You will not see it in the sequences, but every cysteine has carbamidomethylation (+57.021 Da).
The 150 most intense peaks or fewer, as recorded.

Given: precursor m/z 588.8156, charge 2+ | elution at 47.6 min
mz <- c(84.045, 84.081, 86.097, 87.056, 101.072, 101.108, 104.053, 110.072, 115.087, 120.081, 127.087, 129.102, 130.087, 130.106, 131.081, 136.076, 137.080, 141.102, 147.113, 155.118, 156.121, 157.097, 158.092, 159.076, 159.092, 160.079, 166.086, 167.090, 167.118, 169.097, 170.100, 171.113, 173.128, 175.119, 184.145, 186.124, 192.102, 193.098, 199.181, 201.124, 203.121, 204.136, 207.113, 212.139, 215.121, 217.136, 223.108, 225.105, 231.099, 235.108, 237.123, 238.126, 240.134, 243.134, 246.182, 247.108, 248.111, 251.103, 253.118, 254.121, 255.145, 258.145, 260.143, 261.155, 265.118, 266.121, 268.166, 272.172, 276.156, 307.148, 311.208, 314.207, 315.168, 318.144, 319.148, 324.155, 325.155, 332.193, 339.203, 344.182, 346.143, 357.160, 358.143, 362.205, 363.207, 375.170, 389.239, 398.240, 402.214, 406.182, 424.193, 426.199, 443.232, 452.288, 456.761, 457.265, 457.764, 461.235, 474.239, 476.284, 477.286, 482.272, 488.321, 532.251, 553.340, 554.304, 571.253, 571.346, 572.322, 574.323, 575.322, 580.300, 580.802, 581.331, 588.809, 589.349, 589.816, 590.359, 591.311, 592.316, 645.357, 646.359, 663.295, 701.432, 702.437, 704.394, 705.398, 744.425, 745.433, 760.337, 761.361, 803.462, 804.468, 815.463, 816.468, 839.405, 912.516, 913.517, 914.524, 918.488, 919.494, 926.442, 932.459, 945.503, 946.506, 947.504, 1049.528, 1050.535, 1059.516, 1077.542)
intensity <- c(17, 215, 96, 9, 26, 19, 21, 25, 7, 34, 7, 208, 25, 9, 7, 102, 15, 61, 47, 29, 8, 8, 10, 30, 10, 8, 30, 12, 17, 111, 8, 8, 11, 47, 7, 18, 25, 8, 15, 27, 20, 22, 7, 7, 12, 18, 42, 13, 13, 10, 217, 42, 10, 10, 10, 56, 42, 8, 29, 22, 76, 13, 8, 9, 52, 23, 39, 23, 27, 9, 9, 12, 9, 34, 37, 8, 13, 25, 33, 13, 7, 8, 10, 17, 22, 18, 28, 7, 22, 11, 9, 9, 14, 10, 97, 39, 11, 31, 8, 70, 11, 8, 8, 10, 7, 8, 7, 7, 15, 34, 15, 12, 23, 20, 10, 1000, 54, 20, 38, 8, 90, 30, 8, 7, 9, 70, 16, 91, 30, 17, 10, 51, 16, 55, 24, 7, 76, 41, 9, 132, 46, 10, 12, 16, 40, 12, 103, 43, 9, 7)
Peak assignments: 147.113: y1; 204.136: y2; 332.193: y3; 461.235: y4; 574.323: y5; 645.357: y6; 744.425: y7; 815.463: y8; 912.516: y9; 456.761: y9^2+; 265.118: b2; 129.102: y1-H2O; 130.087: y1-NH3; 186.124: y2-H2O; 315.168: y3-NH3; 247.108: b2-H2O; 237.123: a2; 580.300: precursor-NH3^2+; 268.166: internal-PAV; 339.203: internal-PAVA; 452.288: internal-PAVAI; 581.331: internal-PAVAIE; 84.045: immonium E-H2O; 84.081: immonium K-NH3; 86.097: immonium L/I; 101.072: immonium Q; 101.108: immonium K; 136.076: immonium Y; 130.106: y1-H2O iso1; 137.080: immonium Y iso1; 238.126: a2 iso1; 266.121: b2 iso1; 457.265: y9^2+ iso1; 457.764: y9^2+ iso2; 575.322: y5 iso1; 646.359: y6 iso1; 745.433: y7 iso1; 816.468: y8 iso1; 913.517: y9 iso1; 914.524: y9 iso2
Suggested sequence: TYPAVAIEQGK
Match confidence: 0.99
Monoisotopic mass: 1175.6186 Da; Precursor mass error: -1.7 ppm; Share of listed intensity explained: 38%; Backbone bonds with an ion: 9 of 10; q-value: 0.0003; Protein: Putative lipoprotein (PBR_1495, D8DTR1); Protein positions: 223-233; Protein's organism: Segatella baroniae; Precursor neutral mass: 1175.617 Da; Order taken from the database: T1-Y2

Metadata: Taxon: Segatella baroniae B14. Sample details: strain: B14; material: cells; medium: M2-B. Protease used: trypsin. Instrument = Q Exactive HF; fragmentation = HCD.